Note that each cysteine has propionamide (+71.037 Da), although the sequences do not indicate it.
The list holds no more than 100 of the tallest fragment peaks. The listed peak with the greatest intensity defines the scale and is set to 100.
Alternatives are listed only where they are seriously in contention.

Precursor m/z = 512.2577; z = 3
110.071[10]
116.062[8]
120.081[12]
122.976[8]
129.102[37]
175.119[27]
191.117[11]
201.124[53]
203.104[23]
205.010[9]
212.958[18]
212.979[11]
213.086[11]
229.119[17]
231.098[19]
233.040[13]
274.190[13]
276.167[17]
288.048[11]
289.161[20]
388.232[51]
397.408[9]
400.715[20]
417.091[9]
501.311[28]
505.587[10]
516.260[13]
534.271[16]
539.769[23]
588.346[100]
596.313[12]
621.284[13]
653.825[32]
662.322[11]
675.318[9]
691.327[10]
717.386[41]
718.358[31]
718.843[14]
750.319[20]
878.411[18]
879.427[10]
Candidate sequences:
1) VEDLSLKEESETR	very high
Molecular formula: C63H107N17O27 | Calculated mass: 1533.7522 Da | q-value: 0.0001 | Protein's organism: Bos taurus | Neutral mass: 1533.751 Da
Marked peaks:
  175.119 y1
  201.124 a2
  229.119 b2
  276.167 y2
  539.769 y9++
  596.313 y10++
  621.284 y5
  653.825 y11++
  718.358 y12++
  750.319 y6
  878.411 y7

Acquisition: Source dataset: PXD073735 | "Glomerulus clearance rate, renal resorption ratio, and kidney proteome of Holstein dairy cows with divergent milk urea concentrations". Derived from Bos taurus. Sample details: strain: German Holstein; material: kidney cortex and medulla; medium: total mixed ration, 15% crude protein. Proteolytic enzyme: trypsin. The instrument used was Q Exactive HF.